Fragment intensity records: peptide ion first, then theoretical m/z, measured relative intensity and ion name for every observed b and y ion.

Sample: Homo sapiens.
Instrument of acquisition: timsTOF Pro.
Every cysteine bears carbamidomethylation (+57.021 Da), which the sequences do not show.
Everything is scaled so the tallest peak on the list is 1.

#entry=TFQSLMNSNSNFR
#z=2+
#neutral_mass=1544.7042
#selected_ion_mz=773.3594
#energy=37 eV
Peak,m/z (Th),Int.,ion
1,464.214,0.59,b4
2,523.262,1.00,y4
3,637.305,0.80,y5
4,724.337,0.58,y6
5,838.380,0.25,y7
6,969.421,0.51,y8
7,1082.505,0.90,y9
8,1169.537,0.38,y10
9,1297.595,0.14,y11
END

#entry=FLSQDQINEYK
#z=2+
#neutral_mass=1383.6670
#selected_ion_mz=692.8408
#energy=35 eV
Peak,m/z (Th),Int.,ion
1,261.160,0.34,b2
2,310.176,0.49,y2
3,439.219,0.42,y3
4,553.262,1.00,y4
5,591.277,0.26,b5
6,666.346,0.63,y5
7,794.404,0.65,y6
8,832.420,0.42,b7
9,909.431,0.69,y7
10,1037.490,0.50,y8
11,1075.505,0.19,b9
12,1124.522,0.32,y9
13,1237.606,0.30,y10
END

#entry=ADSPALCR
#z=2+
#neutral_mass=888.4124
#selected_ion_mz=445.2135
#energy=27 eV
Peak,m/z (Th),Int.,ion
1,335.150,0.70,y2
2,448.234,0.65,y3
3,519.271,1.00,y4
4,616.324,0.50,y5
5,703.356,0.58,y6
6,818.383,0.05,y7
END

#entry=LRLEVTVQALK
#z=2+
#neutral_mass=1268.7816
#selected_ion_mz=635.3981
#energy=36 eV
Peak,m/z (Th),Int.,ion
1,260.197,0.45,y2
2,331.234,0.46,y3
3,459.293,0.81,y4
4,512.319,0.52,b4
5,558.361,0.11,y5
6,611.388,0.74,b5
7,659.409,0.42,y6
8,712.435,1.00,b6
9,758.477,0.31,y7
10,811.504,0.87,b7
11,887.520,0.21,y8
12,939.562,0.41,b8
13,1000.604,0.46,y9
14,1010.599,0.42,b9
15,1123.683,0.38,b10
END

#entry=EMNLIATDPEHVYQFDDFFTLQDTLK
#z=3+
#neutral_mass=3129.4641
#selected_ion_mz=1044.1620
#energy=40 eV
Peak,m/z (Th),Int.,ion
1,375.133,0.83,b3
2,476.271,0.89,y4
3,488.217,0.80,b4
4,601.301,0.60,b5
5,604.330,0.60,y5
6,672.339,0.93,b6
7,717.414,0.73,y6
8,773.386,0.53,b7
9,818.462,0.66,y7
10,821.383,1.00,b14²⁺
11,888.413,0.82,b8
12,952.430,0.51,b16²⁺
13,965.530,0.97,y8
14,1083.478,0.79,b18²⁺
15,1122.036,0.53,y18²⁺
16,1179.550,0.59,y19²⁺
17,1207.536,0.76,b20²⁺
18,1230.074,0.70,y20²⁺
19,1265.592,0.62,y21²⁺
20,1322.134,0.58,y22²⁺
21,1342.652,0.66,y11
22,1435.698,0.30,y24²⁺
END

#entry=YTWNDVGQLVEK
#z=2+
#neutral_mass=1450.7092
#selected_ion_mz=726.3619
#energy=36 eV
Peak,m/z (Th),Int.,ion
1,265.118,0.77,b2
2,276.155,0.53,y2
3,375.224,0.49,y3
4,488.308,0.53,y4
5,565.241,0.63,b4
6,616.366,0.43,y5
7,673.388,1.00,y6
8,772.456,0.57,y7
9,779.336,0.09,b6
10,836.357,0.49,b7
11,887.483,0.42,y8
12,1001.526,0.37,y9
13,1077.500,0.64,b9
14,1187.605,0.65,y10
15,1288.653,0.73,y11
END

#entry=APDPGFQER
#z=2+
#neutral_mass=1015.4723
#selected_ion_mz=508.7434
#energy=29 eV
Peak,m/z (Th),Int.,ion
1,284.124,0.14,b3
2,304.162,0.11,y2
3,381.177,0.14,b4
4,432.220,0.09,y3
5,579.289,0.16,y4
6,585.267,0.11,b6
7,636.310,0.37,y5
8,733.363,1.00,y6
9,848.390,0.26,y7
10,945.442,0.06,y8
END

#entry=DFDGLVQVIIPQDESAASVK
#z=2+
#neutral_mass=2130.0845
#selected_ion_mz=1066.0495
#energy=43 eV
Peak,m/z (Th),Int.,ion
1,404.250,0.56,y4
2,435.151,1.00,b4
3,548.235,0.13,b5
4,647.304,0.57,b6
5,874.430,0.59,b8
6,987.515,0.45,b9
7,1031.500,0.70,y10
8,1100.599,0.80,b10
9,1144.584,0.76,y11
10,1257.668,0.43,y12
11,1356.737,0.34,y13
END